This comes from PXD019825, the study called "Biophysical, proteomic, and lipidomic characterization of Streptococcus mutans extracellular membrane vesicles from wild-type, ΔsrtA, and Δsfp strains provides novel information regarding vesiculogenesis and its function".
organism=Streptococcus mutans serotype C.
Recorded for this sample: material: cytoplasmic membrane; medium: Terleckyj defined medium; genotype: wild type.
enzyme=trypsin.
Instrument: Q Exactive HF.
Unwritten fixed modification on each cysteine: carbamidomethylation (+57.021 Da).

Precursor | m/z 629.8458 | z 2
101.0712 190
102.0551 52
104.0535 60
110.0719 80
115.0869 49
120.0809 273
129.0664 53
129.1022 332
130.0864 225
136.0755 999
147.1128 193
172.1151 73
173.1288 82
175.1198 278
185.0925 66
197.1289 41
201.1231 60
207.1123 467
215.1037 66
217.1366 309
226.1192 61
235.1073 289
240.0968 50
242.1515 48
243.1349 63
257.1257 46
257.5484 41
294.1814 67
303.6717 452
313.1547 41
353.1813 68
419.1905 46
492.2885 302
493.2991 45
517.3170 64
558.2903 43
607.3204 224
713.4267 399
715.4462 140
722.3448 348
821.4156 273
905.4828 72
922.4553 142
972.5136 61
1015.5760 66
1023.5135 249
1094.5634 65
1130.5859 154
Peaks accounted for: y1 +K 147.11 | y2 +F 294.18 | y4 +TY 558.29 | y5(2+) +F 353.18 | y7 +SL 905.48 | y9 +PQ 1130.59 | y1-H2O 129.10 | y1-NH3 130.09 | b9-H2O 1094.56 | imm(Q) 101.07 | imm(F) 120.08 | imm(Y) 136.08
Peptide call: KPQSLFTYFK (99%)
Error: +1.0 ppm
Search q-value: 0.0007
Organism: Streptococcus mutans